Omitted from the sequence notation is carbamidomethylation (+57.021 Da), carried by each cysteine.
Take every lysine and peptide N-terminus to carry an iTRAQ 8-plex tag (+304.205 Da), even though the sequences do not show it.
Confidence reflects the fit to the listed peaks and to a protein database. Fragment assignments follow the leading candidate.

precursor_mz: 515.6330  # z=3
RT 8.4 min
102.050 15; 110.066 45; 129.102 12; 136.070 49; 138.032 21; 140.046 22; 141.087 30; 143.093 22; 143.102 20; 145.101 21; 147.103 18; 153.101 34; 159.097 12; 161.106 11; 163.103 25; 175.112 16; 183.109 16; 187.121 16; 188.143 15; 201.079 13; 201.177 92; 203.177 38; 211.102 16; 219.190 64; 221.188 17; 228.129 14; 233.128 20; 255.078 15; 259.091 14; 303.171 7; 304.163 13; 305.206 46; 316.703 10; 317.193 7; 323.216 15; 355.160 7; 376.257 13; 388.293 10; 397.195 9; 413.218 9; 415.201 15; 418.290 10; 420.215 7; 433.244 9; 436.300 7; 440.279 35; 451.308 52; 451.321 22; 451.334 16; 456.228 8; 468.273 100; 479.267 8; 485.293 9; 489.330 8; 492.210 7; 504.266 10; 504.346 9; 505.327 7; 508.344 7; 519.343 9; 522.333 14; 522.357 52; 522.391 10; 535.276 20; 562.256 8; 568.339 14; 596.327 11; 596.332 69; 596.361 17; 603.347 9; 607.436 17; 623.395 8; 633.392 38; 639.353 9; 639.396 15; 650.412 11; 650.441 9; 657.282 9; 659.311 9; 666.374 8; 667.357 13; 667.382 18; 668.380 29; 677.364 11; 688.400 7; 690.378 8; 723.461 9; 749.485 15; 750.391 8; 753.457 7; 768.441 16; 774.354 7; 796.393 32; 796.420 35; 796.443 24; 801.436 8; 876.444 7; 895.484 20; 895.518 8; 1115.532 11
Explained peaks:
451.32 y1
522.36 y2
650.41 y3
749.49 y4
468.27 b1
596.33 b2
667.38 b3
796.42 b4
895.48 b5
504.35 y2-H2O
505.33 y2-NH3
633.39 y3-NH3
317.19 y3-NH3^2+
440.28 a1
568.34 a2
Best candidate: YQAEVQAK
Certainty: confident
Next best: none close
Modifications: only the fixed ones | Molecular formula: C55[13C]14H113N17[15N]2O20 | Calculated monoisotopic mass: 1543.8820 Da | Backbone bonds with an ion: 7 of 7 | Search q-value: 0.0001 | Order taken from the database: none

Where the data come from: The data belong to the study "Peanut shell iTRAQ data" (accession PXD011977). This one is from Arachis hypogaea. The proteins had been digested by trypsin. The instrument used was TripleTOF 5600.